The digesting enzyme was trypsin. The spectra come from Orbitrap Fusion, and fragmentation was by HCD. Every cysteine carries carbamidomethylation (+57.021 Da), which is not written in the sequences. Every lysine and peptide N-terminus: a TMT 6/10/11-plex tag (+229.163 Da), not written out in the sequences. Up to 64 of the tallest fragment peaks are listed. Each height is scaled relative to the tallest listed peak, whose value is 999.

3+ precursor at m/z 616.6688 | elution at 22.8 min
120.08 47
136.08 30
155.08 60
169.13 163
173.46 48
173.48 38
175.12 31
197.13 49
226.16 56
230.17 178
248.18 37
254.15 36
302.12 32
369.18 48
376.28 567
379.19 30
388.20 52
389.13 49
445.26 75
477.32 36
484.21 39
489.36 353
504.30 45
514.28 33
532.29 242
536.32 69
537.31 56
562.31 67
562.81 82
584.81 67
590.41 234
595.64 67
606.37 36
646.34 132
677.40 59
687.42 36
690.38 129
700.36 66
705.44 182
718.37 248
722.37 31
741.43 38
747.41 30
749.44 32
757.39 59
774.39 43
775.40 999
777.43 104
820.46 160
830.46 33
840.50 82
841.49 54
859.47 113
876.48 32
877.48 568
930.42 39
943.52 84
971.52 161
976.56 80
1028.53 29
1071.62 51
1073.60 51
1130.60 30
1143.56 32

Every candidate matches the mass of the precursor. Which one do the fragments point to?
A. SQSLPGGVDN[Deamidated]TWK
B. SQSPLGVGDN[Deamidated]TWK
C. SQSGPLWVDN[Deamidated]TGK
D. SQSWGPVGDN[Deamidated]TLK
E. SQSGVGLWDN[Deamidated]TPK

SQSWGPVGDN[Deamidated]TLK, labeled D. How many b and y ions match? 3 for A, 3 for B, 3 for C, 16 for D and 3 for E.

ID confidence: 99%
Matched peaks: internal GP at 155.08 | internal PV-28 at 169.13 | internal PV at 197.13 | tag ion at 230.17 | internal GPV at 254.15 | internal PVGD at 369.18 | y1 at 376.28 | internal GDN[Deamidated]T at 389.13 | b2 at 445.26 | internal PVGDN[Deamidated] at 484.21 | y2 at 489.36 | a3 at 504.30 | b3-18 at 514.28 | b3 at 532.29 | y8(2+) at 537.31 | y3 at 590.41 | y4-18 at 687.42 | a4 at 690.38 | b4-18 at 700.36 | y4 at 705.44 | b4 at 718.37 | b5-18 at 757.39 | b5 at 775.40 | y5 at 820.46 | y6-18 at 859.47 | y6 at 877.48 | a7 at 943.52 | b7 at 971.52 | y7 at 976.56 | b8 at 1028.53 | y8 at 1073.60 | b9 at 1143.56